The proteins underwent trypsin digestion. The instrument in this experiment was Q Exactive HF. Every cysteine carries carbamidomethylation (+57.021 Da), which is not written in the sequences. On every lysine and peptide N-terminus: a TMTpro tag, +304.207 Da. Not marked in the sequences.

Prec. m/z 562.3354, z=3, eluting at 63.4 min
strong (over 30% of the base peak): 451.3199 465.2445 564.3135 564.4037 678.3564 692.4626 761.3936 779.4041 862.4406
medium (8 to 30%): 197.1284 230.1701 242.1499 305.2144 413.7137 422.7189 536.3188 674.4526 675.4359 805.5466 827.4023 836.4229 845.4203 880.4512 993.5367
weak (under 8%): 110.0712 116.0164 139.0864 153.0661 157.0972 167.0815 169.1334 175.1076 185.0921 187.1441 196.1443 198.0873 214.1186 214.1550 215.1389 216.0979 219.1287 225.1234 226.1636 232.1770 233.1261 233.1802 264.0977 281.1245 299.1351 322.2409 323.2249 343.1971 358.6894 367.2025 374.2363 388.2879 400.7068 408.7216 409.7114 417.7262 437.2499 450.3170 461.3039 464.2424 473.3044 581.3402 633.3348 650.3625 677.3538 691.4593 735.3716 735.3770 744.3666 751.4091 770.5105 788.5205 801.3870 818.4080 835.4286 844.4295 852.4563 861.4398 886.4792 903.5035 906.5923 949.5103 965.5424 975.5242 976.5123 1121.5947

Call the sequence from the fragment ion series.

For precursor m/z 562.3354 and charge 3+: neutral mass 1683.984 Da.

y ions in order from the C-terminus, measured from water plus a proton (19.018):
y1 451.3199: +432.3021 = K(+304.21)
y2 564.4037: +113.0838 = L/I
y3 692.4626: +128.0589 = Q
y4 805.5466: +113.0840 = L/I
y5 906.5923: +101.0457 = T
From: last y ion; to: whole peptide (MH+); difference: 778.40 = a gap (residues unknown)

The b ladder begins at 1.007 (a proton) and is read from the N-terminus:
b1 465.2445: +464.2372 = C(+57.02) with the terminal +304.21
b2 564.3135: +99.0690 = V
b3 678.3564: +114.0429 = N
b4 779.4041: +101.0477 = T
b5 880.4512: +101.0471 = T
b6 993.5367: +113.0855 = L/I
b7 1121.5947: +128.0580 = Q
Subtract the last b ion from the whole peptide (MH+, less water): 545.39 = a mass that would fit K(+304.21) + L/I

Sequence matched: CVNTTLQIK (theoretical mass 1683.984 Da). Telling L from I takes more than these masses.

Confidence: 99%
Fragment matches: 187.1441 is internal TL-28; 197.1284 is internal TL-18; 198.0873 is internal NT-18; 214.1186 is internal VN; 214.1550 is internal LQ-28; 215.1389 is internal TL; 216.0979 is internal NT; 226.1636 is y1^2; 242.1499 is internal LQ; 305.2144 is whole tag; 343.1971 is internal TLQ; 437.2499 is a1; 451.3199 is y1; 465.2445 is b1; 536.3188 is a2; 564.3135 is b2; 564.4037 is y2; 650.3625 is a3; 674.4526 is y3-18; 675.4359 is y3-17; 678.3564 is b3; 692.4626 is y3; 751.4091 is a4; 761.3936 is b4-18; 779.4041 is b4; 788.5205 is y4-17; 805.5466 is y4; 852.4563 is a5; 862.4406 is b5-18; 880.4512 is b5; 906.5923 is y5; 965.5424 is a6; 975.5242 is b6-18; 976.5123 is b6-17; 993.5367 is b6; 1121.5947 is b7